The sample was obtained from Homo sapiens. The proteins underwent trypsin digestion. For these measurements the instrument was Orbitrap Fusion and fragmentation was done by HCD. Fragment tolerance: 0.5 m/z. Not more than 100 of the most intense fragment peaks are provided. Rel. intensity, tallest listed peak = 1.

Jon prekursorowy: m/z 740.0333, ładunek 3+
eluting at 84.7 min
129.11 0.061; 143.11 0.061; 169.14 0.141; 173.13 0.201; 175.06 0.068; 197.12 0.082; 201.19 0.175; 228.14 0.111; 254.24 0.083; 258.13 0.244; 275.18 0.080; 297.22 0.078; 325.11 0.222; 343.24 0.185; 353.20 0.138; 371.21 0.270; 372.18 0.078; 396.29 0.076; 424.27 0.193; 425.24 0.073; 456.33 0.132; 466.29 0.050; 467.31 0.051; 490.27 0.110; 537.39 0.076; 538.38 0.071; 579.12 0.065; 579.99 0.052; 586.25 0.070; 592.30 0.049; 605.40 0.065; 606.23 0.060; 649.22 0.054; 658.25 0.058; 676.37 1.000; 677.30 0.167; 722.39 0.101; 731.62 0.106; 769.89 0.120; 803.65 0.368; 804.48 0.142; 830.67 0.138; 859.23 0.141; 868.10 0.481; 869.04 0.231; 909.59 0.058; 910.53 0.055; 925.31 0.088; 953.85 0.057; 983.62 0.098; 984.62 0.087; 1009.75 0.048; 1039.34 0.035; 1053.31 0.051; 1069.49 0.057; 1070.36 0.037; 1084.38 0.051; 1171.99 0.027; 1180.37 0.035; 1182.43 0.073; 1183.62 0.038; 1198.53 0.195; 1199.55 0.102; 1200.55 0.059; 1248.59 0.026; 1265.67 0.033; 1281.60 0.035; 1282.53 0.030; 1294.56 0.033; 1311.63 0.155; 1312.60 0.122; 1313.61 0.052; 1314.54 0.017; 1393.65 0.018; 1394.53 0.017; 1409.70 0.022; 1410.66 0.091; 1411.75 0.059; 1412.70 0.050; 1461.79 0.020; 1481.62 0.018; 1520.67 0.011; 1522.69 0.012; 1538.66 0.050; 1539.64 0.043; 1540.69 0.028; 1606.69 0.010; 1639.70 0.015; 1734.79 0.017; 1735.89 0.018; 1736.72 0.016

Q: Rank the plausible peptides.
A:
1) ISLGLPVGAVINC[Glutathione]ADNTGAK (prob. 90%)

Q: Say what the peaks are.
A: y(1)-H2O 129.11, a(2) 173.13, b(2) 201.19, y(3)-NH3 258.13, y(3) 275.18, a(4) 343.24, b(4)-H2O 353.20, b(4) 371.21, b(4) isotope 372.18, a(5) 456.33, b(5)-H2O 466.29, y(5) 490.27, y(6) 605.40, y(7) 676.37, y(7) isotope 677.30, y(13)++ 769.89, y(15)++ 868.10, y(18)++ 1009.75, y(19)++ 1053.31, y(8) 1084.38, y(9) 1198.53, y(9) isotope 1199.55, y(10)-NH3 1294.56, y(10) 1311.63, y(10) isotope 1312.60, y(11) 1410.66, y(11) isotope 1411.75, y(12) 1481.62, y(13) 1538.66, y(13) isotope 1539.64, y(15) 1734.79, y(15) isotope 1735.89